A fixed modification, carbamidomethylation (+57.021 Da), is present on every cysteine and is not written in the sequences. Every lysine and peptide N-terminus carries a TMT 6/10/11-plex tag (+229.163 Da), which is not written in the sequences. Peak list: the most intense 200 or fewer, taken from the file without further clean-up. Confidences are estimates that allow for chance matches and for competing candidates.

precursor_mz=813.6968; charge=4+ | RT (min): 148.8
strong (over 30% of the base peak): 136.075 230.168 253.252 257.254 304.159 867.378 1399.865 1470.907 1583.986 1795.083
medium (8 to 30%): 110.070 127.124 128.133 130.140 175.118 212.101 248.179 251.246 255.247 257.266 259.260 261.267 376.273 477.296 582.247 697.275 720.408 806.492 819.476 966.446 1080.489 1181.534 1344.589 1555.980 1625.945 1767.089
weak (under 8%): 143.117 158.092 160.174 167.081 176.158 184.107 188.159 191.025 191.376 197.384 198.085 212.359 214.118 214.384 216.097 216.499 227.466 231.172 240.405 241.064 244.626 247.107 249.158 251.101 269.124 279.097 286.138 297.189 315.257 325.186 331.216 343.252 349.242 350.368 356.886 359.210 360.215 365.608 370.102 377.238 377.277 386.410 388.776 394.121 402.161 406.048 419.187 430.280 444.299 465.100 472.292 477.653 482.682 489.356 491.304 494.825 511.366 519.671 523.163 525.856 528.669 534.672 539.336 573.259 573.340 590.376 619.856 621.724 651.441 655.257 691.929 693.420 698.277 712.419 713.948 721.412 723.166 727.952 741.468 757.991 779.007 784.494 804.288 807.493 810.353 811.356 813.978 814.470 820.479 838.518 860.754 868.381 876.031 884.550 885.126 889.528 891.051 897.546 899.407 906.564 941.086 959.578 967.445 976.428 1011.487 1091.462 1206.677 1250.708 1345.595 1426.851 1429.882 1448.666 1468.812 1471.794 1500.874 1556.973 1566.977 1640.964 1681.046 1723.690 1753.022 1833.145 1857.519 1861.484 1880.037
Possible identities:
#1 ILFRPKADALPNIYTNVGLDYDER (0.99)
Mods: only the fixed ones; Elemental formula: C143[13C]8H237N35[15N]2O42; Theoretical neutral mass: 3250.7756 Da; Share of listed intensity explained: 56%; Cleavages seen: 17 of 23; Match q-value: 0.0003; Protein: Prohibitin (MGAL_10B041228, A0A8B6G5S6); Measured neutral mass: 3250.758 Da
Peak labels: 127.124: reporter ion, 128.133: reporter ion, 130.140: reporter ion, 136.075: immonium Y, 158.092: y1-NH3, 175.118: y1, 184.107: int. PN-CO, 198.085: int. TN-H2O, 212.101: int. PN, 214.118: int. NV, 216.097: int. TN, 230.168: tag ion, 231.172: tag ion M+1, 251.101: int. DY-CO, 279.097: int. DY, 286.138: int. GLD, 304.159: y2, 315.257: a1, 325.186: int. LPN, 343.252: b1, 394.121: int. DYD, 402.161: y3-NH3, 419.187: y3, 523.163: int. DYDE, 528.669: b10^3, 582.247: y4, 691.929: b8-NH3^2, 697.275: y5, 698.277: y5 M+1, 810.353: y6, 811.356: y6 M+1, 867.378: y7, 868.381: y7 M+1, 889.528: b12-NH3^2, 966.446: y8, 967.445: y8 M+1, 1080.489: y9, 1181.534: y10, 1344.589: y11, 1345.595: y11 M+1, 1399.865: b8, 1470.907: b9, 1566.977: b10-NH3, 1583.986: b10, 1681.046: b11, 1767.089: a12, 1795.083: b12

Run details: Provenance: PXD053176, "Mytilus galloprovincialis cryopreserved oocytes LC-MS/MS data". The sample originates from Mytilus galloprovincialis. Digestion of the proteins employed trypsin. MS/MS acquired on LTQ Orbitrap Elite.